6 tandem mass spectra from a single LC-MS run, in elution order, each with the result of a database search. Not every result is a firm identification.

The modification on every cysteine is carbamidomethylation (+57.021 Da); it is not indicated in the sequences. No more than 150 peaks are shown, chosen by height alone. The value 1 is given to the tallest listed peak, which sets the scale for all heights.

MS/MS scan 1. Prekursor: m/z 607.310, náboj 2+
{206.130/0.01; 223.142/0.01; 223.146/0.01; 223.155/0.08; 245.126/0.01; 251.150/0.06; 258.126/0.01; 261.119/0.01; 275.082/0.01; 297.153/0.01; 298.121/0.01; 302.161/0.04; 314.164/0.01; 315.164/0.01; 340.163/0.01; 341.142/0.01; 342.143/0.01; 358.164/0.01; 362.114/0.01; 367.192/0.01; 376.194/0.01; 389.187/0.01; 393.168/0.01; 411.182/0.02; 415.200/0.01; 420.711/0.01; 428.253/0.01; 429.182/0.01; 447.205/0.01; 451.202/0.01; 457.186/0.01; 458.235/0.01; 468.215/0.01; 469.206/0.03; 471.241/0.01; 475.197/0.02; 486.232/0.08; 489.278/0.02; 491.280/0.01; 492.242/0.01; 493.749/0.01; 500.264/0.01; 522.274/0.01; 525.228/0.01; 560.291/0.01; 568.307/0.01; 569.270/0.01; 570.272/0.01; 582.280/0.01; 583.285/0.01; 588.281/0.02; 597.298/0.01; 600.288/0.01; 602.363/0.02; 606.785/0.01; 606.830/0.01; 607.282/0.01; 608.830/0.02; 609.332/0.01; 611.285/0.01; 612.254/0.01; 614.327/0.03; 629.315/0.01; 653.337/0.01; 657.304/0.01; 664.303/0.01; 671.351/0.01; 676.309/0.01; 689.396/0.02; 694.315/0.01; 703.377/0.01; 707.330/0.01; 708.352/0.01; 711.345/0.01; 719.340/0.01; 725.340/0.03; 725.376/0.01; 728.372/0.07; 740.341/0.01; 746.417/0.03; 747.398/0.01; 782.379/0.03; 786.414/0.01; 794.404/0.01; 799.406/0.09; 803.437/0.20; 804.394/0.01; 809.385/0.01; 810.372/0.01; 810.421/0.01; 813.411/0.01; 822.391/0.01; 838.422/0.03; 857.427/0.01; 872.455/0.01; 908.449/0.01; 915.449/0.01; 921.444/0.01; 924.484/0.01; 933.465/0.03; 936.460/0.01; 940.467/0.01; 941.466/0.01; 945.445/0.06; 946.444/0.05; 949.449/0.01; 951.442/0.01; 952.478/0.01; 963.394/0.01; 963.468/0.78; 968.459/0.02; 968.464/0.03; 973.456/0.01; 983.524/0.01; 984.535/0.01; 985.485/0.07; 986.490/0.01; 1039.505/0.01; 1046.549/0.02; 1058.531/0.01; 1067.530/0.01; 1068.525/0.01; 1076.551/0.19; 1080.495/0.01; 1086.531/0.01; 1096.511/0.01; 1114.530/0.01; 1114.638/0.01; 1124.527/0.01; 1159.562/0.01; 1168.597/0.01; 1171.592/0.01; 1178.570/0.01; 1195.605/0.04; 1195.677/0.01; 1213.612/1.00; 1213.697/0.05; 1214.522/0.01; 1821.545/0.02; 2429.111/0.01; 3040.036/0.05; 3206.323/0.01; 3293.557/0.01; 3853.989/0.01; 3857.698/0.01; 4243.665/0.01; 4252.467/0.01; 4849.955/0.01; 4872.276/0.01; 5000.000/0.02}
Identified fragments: {"261.119": "y2", "614.327": "y5", "799.406": "y7", "985.485": "y8", "1114.530": "y9", "415.200": "b3", "486.232": "b4", "728.372": "b6", "1067.530": "b9", "469.206": "y4-NH3", "597.298": "y5-NH3", "782.379": "y7-NH3", "968.459": "y8-NH3", "1096.511": "y9-H2O", "711.345": "b6-NH3", "936.460": "b8-NH3", "986.490": "y8 iso1"}
Best match: VEWANKPQNQ
Probability correct: 75%
Other possibilities: VEWANKQPNQ 15%
Measured neutral mass: 1212.605 Da

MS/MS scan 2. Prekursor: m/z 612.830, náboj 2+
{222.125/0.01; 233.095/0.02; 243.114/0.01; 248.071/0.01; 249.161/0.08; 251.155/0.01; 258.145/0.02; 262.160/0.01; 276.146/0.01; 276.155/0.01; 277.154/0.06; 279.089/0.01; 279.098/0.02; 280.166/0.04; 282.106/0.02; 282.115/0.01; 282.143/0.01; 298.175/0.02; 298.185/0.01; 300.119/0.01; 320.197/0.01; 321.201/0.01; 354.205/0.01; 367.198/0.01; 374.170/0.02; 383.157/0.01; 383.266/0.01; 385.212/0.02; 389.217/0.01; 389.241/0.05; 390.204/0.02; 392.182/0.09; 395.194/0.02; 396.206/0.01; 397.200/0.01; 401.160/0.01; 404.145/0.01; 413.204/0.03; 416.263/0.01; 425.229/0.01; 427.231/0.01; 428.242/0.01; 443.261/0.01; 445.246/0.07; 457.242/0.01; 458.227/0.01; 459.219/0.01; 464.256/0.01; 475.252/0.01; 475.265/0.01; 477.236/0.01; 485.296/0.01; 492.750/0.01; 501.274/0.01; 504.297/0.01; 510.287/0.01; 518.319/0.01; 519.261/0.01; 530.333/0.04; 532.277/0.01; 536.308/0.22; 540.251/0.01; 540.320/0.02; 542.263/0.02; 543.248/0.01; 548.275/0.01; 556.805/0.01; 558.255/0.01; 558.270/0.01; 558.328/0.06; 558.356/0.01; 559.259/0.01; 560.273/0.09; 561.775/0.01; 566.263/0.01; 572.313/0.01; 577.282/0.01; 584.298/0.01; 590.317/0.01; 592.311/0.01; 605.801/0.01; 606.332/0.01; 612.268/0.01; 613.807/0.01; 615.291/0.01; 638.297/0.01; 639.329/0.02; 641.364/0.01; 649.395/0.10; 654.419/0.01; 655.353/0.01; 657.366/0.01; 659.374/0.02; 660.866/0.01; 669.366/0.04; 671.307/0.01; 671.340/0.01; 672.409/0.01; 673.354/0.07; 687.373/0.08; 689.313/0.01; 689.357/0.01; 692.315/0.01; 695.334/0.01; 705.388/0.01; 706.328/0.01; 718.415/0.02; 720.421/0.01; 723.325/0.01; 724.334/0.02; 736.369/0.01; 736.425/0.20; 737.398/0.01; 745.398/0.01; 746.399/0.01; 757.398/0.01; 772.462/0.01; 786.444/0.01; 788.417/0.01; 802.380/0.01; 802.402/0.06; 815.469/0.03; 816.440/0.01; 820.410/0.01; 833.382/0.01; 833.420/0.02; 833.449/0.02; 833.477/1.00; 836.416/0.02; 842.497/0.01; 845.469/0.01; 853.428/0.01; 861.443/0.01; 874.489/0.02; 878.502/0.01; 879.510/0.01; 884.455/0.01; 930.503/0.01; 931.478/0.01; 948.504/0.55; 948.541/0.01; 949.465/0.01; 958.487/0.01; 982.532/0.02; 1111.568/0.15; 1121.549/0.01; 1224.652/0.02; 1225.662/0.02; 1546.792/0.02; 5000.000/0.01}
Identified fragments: {"276.155": "y2", "389.241": "y3", "536.308": "y4", "649.395": "y5", "736.425": "y6", "833.477": "y7", "948.504": "y8", "1111.568": "y9", "277.154": "b2", "392.182": "b3", "689.357": "b6", "836.416": "b7", "258.145": "y2-H2O", "718.415": "y6-H2O", "815.469": "y7-H2O", "930.503": "y8-H2O", "374.170": "b3-H2O", "558.255": "b5-H2O", "671.340": "b6-H2O", "249.161": "a2", "1224.652": "precursor", "279.098": "int. YD", "280.166": "int. PSI-H2O", "282.106": "int. DPS-H2O", "298.175": "int. PSI", "300.119": "int. DPS", "390.204": "int. FLE", "413.204": "int. DPSI", "445.246": "int. PSIF", "558.328": "int. PSIFL", "687.373": "int. PSIFLE", "1225.662": "precursor iso1"}
Best match: LYDPSIFLEK
Probability correct: 70%
Other possibilities: LYDPSLFLEK 30%
Measured neutral mass: 1223.645 Da

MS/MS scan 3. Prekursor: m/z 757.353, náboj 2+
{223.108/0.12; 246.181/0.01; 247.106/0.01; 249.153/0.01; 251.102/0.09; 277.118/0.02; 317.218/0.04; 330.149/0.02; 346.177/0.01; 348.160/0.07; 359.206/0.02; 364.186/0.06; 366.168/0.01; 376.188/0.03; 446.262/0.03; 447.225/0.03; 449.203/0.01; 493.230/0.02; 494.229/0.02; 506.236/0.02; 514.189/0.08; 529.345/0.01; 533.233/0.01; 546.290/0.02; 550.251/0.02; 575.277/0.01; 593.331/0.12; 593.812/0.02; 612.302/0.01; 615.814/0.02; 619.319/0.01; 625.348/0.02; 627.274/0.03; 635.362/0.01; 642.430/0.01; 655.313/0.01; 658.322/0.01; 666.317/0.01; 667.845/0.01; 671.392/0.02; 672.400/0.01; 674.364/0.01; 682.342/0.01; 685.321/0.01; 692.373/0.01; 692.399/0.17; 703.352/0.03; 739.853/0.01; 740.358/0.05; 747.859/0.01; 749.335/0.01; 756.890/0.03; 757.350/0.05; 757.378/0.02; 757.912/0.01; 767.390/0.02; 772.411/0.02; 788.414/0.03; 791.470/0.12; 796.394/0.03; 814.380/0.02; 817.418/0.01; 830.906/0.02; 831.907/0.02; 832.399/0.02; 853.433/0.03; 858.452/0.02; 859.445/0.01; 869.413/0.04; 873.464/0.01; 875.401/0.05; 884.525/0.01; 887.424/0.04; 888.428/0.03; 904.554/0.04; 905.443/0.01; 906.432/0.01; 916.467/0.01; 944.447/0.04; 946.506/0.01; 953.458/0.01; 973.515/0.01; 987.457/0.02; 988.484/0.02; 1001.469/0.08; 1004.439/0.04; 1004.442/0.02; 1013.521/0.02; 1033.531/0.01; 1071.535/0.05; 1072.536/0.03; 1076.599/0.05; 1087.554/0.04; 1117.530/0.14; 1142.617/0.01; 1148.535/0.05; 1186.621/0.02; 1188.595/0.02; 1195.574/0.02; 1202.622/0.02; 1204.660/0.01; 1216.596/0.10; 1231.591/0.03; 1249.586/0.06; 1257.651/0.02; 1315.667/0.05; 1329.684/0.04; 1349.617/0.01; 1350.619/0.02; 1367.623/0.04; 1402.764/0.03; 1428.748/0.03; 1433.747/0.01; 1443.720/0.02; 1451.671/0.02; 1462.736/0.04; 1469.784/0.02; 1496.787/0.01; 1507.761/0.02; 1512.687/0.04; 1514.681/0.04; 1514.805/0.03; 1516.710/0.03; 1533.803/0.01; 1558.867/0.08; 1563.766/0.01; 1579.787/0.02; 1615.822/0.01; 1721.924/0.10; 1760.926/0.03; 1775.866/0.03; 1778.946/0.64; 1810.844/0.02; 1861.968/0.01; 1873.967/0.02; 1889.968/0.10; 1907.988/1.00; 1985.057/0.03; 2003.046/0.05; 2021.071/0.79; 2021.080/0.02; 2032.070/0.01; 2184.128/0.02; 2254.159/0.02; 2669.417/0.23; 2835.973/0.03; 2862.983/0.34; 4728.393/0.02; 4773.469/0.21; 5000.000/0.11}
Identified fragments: {"514.189": "y4", "740.358": "y6", "944.447": "y8", "1001.469": "y9", "1148.535": "y10", "1249.586": "y11", "1350.619": "y12", "366.168": "b3", "627.274": "b6", "887.424": "b8", "247.106": "b2-H2O", "348.160": "b3-H2O", "869.413": "b8-H2O", "757.350": "precursor++", "888.428": "b8 iso1"}
Best match: YTTFGGFLIHEDN
Probability correct: 90%
PTMs: none; Explained intensity: 9%; Measured neutral mass: 1512.691 Da; Residues whose order the peaks leave open: H10-N13

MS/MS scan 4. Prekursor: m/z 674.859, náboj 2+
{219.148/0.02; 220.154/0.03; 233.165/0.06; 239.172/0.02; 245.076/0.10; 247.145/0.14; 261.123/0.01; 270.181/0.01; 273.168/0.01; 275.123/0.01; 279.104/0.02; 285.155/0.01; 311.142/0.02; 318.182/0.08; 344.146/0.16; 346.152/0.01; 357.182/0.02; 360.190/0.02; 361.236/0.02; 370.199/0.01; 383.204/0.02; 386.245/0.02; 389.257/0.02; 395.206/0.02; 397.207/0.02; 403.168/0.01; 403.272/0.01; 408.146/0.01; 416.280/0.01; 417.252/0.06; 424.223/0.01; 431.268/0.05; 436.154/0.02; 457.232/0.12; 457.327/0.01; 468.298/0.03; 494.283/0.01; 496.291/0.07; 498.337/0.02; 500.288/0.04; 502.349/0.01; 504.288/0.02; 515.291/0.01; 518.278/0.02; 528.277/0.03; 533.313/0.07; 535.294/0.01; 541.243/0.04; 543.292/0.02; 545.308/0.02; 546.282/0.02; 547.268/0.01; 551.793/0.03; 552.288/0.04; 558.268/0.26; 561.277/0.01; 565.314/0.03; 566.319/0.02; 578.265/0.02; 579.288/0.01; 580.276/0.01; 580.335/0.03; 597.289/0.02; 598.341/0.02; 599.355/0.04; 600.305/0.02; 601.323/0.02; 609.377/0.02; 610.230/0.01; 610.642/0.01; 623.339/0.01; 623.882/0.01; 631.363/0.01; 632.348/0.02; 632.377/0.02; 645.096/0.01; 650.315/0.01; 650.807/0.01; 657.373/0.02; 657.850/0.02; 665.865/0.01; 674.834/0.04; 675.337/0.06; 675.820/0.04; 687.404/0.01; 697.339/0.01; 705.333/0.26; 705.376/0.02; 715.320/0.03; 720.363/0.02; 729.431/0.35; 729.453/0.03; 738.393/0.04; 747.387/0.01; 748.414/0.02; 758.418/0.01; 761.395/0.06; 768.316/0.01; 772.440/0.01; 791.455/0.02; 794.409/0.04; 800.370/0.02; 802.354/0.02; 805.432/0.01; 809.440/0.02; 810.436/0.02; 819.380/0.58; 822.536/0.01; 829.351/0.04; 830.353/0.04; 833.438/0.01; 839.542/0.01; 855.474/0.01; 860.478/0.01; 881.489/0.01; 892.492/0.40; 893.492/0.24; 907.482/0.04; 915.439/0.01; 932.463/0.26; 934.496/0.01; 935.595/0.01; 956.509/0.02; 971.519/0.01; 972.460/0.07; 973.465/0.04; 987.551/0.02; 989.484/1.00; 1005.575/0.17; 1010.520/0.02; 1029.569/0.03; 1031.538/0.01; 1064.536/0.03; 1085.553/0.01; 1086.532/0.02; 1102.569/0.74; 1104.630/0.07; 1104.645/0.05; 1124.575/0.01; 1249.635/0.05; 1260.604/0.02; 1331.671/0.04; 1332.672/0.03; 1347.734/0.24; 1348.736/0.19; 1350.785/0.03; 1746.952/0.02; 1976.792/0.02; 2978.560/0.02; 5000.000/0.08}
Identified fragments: {"395.206": "y3", "558.268": "y4", "705.333": "y5", "819.380": "y6", "932.463": "y7", "989.484": "y8", "1102.569": "y9", "551.793": "y9++", "1249.635": "y10", "247.145": "b2", "417.252": "b4", "791.455": "b7", "541.243": "y4-NH3", "802.354": "y6-NH3", "915.439": "y7-NH3", "972.460": "y8-NH3", "1085.553": "y9-NH3", "219.148": "a2", "389.257": "a4", "285.155": "int. GLN", "311.142": "int. FY", "318.182": "int. FLG", "431.268": "int. FLGL", "973.465": "y8-NH3 iso1"}
Best match: VFLGLNFYGYR
Probability correct: 99%
PTMs: none; Explained intensity: 45%; Measured neutral mass: 1347.703 Da; Residues whose order the peaks leave open: G9-R11

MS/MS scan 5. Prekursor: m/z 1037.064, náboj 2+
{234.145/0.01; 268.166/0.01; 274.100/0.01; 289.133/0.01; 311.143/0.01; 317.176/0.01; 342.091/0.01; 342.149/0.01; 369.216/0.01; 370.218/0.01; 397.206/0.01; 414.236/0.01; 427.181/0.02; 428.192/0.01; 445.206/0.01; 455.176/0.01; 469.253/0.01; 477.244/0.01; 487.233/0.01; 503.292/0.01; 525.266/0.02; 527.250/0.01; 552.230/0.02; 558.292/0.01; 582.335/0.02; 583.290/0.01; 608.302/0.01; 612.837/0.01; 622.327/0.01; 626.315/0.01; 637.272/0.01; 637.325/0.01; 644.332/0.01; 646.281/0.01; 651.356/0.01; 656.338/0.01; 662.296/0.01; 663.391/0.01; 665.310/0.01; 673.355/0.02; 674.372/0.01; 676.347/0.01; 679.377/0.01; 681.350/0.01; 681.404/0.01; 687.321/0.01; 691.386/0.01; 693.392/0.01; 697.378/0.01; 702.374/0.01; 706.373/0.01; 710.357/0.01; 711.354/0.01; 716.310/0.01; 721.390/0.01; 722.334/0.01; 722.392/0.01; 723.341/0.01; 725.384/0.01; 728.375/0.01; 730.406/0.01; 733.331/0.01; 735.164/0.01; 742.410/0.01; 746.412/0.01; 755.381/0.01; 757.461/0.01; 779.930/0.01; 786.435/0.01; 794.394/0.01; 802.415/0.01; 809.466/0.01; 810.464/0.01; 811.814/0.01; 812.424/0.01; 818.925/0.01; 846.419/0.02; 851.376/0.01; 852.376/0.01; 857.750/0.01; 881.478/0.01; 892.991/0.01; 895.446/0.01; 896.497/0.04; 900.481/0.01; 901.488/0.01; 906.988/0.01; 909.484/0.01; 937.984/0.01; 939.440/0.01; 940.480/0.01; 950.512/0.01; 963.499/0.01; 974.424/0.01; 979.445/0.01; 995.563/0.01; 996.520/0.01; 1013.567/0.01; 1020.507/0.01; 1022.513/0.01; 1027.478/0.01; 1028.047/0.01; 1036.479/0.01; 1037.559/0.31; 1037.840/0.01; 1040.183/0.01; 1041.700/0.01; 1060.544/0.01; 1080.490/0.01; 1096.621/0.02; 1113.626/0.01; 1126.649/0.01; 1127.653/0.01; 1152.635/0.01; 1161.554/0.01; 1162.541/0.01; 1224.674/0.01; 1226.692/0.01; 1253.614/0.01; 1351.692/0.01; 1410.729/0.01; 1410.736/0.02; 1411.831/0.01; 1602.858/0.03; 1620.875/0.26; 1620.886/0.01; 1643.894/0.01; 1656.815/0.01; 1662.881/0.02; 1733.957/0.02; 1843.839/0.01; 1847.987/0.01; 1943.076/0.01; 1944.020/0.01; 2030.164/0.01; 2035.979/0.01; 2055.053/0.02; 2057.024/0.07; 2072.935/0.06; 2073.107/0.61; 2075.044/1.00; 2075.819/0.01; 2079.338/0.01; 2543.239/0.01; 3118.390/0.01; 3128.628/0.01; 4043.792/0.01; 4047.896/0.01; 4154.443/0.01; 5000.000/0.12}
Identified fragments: {"673.355": "y6", "786.435": "y7", "900.481": "y8", "1013.567": "y9", "1126.649": "y10", "1411.831": "y13", "892.991": "y16++", "289.133": "b2", "662.296": "b5", "733.331": "b6", "846.419": "b7", "1060.544": "b9", "644.332": "b11++", "558.292": "y5-H2O", "656.338": "y6-NH3", "995.563": "y9-H2O", "996.520": "y9-NH3", "716.310": "b6-NH3", "1028.047": "precursor-H2O++", "2073.107": "precursor", "901.488": "y8 iso1", "1127.653": "y10 iso1"}
Best match: KCPFEAITIINLPSNLDK
Probability correct: 60%
Other possibilities: none of these 40%
Measured neutral mass: 2072.113 Da
Probably co-isolated: YFVPTIVQQSSSIAFQTR (2+, m/z 1036.55): y5 622.327, b6 721.390, y8 909.484, y12 1351.692, y15 1662.881

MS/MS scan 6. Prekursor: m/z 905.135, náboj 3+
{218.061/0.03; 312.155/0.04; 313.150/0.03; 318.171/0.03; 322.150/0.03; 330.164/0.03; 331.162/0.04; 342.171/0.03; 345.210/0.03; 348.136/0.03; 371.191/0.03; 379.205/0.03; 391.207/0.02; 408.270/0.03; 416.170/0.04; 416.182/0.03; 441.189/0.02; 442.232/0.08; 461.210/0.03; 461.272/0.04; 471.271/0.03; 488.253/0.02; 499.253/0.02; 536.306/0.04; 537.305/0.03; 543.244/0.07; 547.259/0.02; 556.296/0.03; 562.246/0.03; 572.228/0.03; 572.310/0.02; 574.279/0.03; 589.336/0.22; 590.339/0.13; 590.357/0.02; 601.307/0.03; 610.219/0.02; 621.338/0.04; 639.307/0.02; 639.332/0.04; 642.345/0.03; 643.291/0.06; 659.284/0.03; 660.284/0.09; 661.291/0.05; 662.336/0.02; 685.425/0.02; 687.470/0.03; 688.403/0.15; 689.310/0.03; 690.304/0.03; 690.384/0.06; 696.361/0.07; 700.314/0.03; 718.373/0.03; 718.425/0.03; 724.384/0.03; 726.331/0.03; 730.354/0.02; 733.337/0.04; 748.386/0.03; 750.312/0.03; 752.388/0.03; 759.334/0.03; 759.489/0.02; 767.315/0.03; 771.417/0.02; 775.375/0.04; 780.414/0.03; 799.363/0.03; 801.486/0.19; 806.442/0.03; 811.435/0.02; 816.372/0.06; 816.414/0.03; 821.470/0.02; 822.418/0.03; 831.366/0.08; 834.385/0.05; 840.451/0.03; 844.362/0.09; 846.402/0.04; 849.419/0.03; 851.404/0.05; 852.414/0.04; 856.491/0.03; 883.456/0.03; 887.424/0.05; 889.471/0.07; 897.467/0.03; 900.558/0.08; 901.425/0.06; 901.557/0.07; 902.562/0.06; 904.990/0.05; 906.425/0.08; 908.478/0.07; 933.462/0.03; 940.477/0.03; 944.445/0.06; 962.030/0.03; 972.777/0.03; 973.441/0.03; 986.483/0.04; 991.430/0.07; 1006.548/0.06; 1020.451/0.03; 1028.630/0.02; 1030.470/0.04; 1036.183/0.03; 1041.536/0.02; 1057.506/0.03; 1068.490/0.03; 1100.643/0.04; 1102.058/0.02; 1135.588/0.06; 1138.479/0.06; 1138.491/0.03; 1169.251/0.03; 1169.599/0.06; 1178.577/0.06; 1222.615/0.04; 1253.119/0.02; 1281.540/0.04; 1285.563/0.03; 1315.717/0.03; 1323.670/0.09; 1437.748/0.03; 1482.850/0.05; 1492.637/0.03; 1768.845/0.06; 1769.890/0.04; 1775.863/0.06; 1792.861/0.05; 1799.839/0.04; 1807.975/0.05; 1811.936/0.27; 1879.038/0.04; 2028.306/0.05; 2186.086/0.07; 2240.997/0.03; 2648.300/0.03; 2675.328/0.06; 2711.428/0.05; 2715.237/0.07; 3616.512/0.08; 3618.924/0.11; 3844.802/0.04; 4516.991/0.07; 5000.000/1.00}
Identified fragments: {"536.306": "y4", "1006.548": "y8", "1135.588": "y9", "1222.615": "y10", "1323.670": "y11", "662.336": "y11++", "1811.936": "y15", "330.164": "b3", "461.210": "b4", "1178.577": "b10", "889.471": "y7-H2O", "897.467": "y15-H2O++", "312.155": "b3-H2O", "572.228": "b5-H2O", "537.305": "y4 iso1"}
Best match: DTLMEALQYLVLTSEVEEIEIFK
Probability correct: 90%
PTMs: none; Explained intensity: 12%; Measured neutral mass: 2712.383 Da; Residues whose order the peaks leave open: D1-L3, E5-Q8, Y9-L10, V11-L12, V16-I19, E20-K23

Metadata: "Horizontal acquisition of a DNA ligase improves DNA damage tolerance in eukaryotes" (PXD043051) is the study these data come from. The specimen is from Adineta vaga. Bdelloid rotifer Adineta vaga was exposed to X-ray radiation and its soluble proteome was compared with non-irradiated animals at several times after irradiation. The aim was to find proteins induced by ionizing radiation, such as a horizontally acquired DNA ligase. The sample: material: whole animal soluble protein extract. Digestion of the proteins employed trypsin. MS instrument: timsTOF Pro.